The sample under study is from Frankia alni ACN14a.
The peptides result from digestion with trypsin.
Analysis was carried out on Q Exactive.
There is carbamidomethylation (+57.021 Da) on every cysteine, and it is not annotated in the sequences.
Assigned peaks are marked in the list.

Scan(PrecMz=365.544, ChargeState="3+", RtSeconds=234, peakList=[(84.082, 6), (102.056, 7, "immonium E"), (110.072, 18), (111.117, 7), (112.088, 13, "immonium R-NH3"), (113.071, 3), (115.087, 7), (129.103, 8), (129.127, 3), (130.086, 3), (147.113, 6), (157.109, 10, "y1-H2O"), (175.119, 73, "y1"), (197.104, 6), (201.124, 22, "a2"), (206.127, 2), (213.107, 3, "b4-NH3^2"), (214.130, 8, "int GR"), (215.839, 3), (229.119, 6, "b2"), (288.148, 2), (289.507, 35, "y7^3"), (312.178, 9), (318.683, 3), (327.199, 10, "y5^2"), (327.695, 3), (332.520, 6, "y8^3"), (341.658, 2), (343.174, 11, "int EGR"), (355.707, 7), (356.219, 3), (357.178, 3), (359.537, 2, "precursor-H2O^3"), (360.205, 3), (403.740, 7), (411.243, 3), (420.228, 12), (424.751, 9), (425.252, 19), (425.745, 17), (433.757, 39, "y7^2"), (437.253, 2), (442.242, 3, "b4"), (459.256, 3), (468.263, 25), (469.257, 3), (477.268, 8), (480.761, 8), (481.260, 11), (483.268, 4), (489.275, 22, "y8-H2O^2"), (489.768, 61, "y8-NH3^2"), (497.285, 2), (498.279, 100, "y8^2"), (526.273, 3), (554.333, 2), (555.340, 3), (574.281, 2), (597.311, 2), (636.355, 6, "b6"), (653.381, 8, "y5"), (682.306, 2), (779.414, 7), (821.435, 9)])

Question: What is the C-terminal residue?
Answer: That is arginine (R).

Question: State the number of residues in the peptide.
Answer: The peptide is 9 residues long.

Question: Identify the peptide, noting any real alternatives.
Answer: VEGRPPQRR (99%)